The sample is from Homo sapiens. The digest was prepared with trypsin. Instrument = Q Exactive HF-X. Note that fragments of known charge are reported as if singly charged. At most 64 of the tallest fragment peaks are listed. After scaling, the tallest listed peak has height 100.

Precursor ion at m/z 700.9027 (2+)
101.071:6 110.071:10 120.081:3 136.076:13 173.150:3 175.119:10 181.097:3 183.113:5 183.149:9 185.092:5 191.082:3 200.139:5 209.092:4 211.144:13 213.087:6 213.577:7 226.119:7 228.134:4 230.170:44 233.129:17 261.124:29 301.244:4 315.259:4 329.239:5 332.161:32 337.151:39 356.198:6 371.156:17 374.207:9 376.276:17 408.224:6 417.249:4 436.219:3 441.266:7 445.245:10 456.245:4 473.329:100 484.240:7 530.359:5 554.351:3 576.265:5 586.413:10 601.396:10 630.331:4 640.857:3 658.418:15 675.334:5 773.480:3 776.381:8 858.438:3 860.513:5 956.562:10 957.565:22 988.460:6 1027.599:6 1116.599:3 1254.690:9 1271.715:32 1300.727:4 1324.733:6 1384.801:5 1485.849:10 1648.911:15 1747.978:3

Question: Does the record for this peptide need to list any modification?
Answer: Yes. Modification(s): a TMT 6/10/11-plex tag on K11.

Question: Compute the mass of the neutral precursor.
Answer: Mass (neutral) 1399.791 Da, computed as (m/z − 1.00728) × 2.

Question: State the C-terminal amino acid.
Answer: Lysine (K).

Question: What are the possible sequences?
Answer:
1. IPYAPSGEIPK[+229.1629]: 99%

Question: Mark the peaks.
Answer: {"Imm-Y": 136.08, "a(2)": 183.15, "b(2)": 211.14, "cleaved tag": 230.17, "int PYA": 332.16, "b(3)-H2O": 356.20, "int PSGE": 371.16, "b(3)": 374.21, "y(1)": 376.28, "a(4)": 417.25, "b(4)": 445.25, "y(2)": 473.33, "int PSGEI": 484.24, "y(3)": 586.41, "y(7)": 956.56, "y(8)": 1027.60}

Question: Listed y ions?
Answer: y1, y2, y3, y7 and y8.

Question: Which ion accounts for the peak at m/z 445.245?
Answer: The ion b(4) gives the peak at m/z 445.245; it corresponds to the first 4 residues (IPYA), charge 1+.

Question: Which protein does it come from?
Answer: UDP-glucose 6-dehydrogenase (UGDH, O60701), residues 471 to 481.

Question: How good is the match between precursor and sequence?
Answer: Calculated m/z: 700.9030; error: -0.4 ppm.